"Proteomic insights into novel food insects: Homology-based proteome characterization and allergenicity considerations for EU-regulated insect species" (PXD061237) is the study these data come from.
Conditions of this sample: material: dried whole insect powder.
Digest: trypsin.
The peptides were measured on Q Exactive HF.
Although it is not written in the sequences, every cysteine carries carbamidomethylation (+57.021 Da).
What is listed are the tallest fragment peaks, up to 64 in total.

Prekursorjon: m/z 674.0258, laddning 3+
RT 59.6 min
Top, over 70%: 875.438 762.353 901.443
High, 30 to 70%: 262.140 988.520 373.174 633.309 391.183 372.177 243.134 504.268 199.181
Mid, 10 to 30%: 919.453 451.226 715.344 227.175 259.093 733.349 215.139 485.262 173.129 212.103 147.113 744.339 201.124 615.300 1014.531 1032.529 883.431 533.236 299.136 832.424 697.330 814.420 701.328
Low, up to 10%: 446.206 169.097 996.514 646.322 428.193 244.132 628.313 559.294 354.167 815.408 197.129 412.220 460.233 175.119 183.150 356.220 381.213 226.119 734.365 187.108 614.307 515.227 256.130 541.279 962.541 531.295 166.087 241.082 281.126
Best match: LPNSFSSVSILLEEIEDK (prob. 0.99)
Modified residues: none
Precursor error: +7.1 ppm
Share of listed intensity explained: 86%
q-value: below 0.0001
Protein match: Apolipophorins (Q9U943)
Protein positions: 2191-2208
Stretches of unproven order: L1-S4
Interpreted peaks:
147.113: y1
262.140: y2
391.183: y3
504.268: y4
633.309: y5
762.353: y6
875.438: y7
988.520: y8
412.220: b4
559.294: b5
646.322: b6
733.349: b7
832.424: b8
919.453: b9
1032.529: b10
244.132: y2-H2O
373.174: y3-H2O
615.300: y5-H2O
744.339: y6-H2O
541.279: b5-H2O
628.313: b6-H2O
715.344: b7-H2O
901.443: b9-H2O
1014.531: b10-H2O
183.150: a2
531.295: a5
169.097: SV-H2O internal
173.129: SI-CO internal
187.108: SV internal
199.181: IL-CO internal
201.124: SI internal
212.103: PN internal
215.139: LE-CO internal
227.175: IL internal
241.082: EE-H2O internal
243.134: LE internal
259.093: EE internal
281.126: PNS-H2O internal
299.136: PNS internal
354.167: LEE-H2O internal
356.220: LLE internal
372.177: LEE internal
446.206: PNSF internal
485.262: LLEE internal
533.236: PNSFS internal